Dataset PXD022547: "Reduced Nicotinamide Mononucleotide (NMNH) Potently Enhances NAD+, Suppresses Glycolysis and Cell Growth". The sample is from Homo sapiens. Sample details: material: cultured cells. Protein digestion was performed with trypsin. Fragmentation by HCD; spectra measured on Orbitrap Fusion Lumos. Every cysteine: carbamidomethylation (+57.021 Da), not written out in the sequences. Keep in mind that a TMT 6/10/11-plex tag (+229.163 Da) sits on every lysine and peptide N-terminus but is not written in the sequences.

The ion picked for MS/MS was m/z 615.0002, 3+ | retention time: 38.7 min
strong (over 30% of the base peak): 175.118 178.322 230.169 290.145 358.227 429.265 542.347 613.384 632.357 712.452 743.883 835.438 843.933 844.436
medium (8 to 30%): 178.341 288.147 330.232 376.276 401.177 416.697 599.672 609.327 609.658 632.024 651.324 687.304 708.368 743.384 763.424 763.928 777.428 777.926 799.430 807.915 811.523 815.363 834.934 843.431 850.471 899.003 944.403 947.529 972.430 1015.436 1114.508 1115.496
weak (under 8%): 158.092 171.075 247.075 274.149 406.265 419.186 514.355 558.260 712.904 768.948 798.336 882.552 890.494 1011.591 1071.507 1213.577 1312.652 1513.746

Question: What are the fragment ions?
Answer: [(175.118, "y1 +R"), (290.145, "y2 +D"), (419.186, "y3 +E"), (288.147, "y4 2+ +R"), (416.697, "y6 2+ +QE"), (651.324, "y11 2+"), (743.384, "y13 2+ +AL"), (358.227, "b1 +Q"), (429.265, "b2 +A"), (542.347, "b3 +L"), (613.384, "b4 +A"), (712.452, "b5 +V"), (811.523, "b6 +V"), (882.552, "b7 +A"), (1011.591, "b8 +E"), (712.904, "b11 2+ +QER"), (777.428, "b12 2+ +E"), (834.934, "b13 2+ +D"), (158.092, "y1-NH3"), (401.177, "y3-H2O"), (558.260, "y4-NH3"), (687.304, "y5-NH3"), (815.363, "y6-NH3"), (944.403, "y7-NH3"), (1015.436, "y8-NH3"), (1114.508, "y9-NH3"), (1213.577, "y10-NH3"), (330.232, "a1"), (514.355, "a3"), (609.327, "prec-NH3 3+"), (230.169, "cleaved tag"), (609.658, "prec-NH3 3+ M+1")]

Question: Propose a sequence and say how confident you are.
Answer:
1. QALAVVAEQEREDR	0.99

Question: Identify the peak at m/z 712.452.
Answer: m/z 712.452 represents b5, namely the first 5 residues (QALAV), charge 1+.

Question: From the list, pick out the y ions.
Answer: y1, y2, y3, y4, y6, y11 and y13.

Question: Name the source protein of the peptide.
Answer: Tumor necrosis factor alpha-induced protein 2 (TNFAIP2, Q03169), residues 153 to 166.

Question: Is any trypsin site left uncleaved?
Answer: After R11; 1 in total.